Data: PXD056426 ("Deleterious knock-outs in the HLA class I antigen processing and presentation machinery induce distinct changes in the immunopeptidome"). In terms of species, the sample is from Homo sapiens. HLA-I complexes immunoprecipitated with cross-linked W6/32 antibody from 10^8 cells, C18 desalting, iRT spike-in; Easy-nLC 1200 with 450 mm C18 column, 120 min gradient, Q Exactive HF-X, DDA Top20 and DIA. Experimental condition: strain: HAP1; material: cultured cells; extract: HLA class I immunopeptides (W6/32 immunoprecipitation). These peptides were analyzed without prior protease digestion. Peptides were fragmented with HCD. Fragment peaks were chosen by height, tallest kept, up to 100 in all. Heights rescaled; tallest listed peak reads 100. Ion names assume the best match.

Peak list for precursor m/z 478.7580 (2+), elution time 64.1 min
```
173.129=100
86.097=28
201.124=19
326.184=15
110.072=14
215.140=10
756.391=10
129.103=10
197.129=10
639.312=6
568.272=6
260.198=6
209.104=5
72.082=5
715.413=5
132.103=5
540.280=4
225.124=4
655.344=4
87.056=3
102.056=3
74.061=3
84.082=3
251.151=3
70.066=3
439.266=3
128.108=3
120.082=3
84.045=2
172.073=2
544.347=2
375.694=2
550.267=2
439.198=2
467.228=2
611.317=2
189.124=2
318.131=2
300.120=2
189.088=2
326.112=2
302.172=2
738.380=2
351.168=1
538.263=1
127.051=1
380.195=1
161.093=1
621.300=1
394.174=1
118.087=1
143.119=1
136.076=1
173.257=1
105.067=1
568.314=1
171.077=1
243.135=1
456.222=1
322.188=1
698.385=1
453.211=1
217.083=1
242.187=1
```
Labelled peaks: 173.129 (a(2)), 86.097 (imm(L/I)), 201.124 (b(2)), 326.184 (y(3)), 110.072 (imm(H)), 215.140 (internal IT), 756.391 (y(7)), 197.129 (internal IT-H2O), 209.104 (internal HA), 72.082 (imm(V)), 225.124 (internal EL-H2O), 655.344 (y(6)), 102.056 (imm(E)), 74.061 (imm(T)), 251.151 (internal LH), 439.266 (y(4)), 84.045 (imm(E-H2O)), 375.694 (b(7)-H2O++), 467.228 (internal SELH), 189.124 (y(2)), 318.131 (internal TSE), 300.120 (internal TSE-H2O), 189.088 (internal TS), 302.172 (b(3)), 738.380 (y(7)-H2O), 380.195 (internal ELH), 161.093 (internal TS-CO), 118.087 (y(1)), 568.314 (y(5)), 171.077 (internal TS-H2O), 243.135 (internal EL), 322.188 (internal LHA), 217.083 (internal SE)
Sequence: SITSELHAV [80%] / LSTSELGHL [20%]
The evidence is split between these peptides.